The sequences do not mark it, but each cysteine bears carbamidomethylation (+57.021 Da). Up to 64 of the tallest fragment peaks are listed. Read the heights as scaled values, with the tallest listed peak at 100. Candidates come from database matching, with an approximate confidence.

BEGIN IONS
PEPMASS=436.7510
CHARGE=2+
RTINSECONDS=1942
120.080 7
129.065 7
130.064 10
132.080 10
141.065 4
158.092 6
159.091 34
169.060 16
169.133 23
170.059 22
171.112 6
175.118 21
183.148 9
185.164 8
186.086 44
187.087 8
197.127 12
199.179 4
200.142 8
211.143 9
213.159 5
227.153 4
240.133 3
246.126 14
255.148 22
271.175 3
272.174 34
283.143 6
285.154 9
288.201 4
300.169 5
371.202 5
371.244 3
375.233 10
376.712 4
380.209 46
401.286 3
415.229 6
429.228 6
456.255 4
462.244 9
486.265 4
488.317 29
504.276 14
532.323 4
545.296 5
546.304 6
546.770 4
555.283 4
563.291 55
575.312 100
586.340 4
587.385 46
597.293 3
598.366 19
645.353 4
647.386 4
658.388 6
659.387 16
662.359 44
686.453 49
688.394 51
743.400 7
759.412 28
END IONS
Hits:
1. LPVTTWR - 0.50
2. IPVTTWR - 0.50
These differ only by I and L, which have the same mass.
Measured neutral mass: 871.487 Da
Interpreted peaks for the first candidate: 158.09 y1-17, 159.09 Imm-W, 175.12 y1, 183.15 a2, 211.14 b2, 371.20 y6-18(2+), 380.21 y6(2+), 462.24 y3, 563.29 y4, 662.36 y5, 759.41 y6
Likely co-fragmented peptide: GQVVSLIR, charge 2, m/z 436.27; its peaks: 186.09 b2, 285.15 b3, 288.20 y2, 401.29 y3, 488.32 y4, 587.39 y5, 686.45 y6

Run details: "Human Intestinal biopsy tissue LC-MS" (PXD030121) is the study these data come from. Source organism: Homo sapiens. Recorded for this sample: material: colon biopsy tissue; clinical group: severe ulcerative colitis; treatment: none (no infliximab history). Proteolysis: trypsin. Acquired on Orbitrap Exploris 480 with HCD.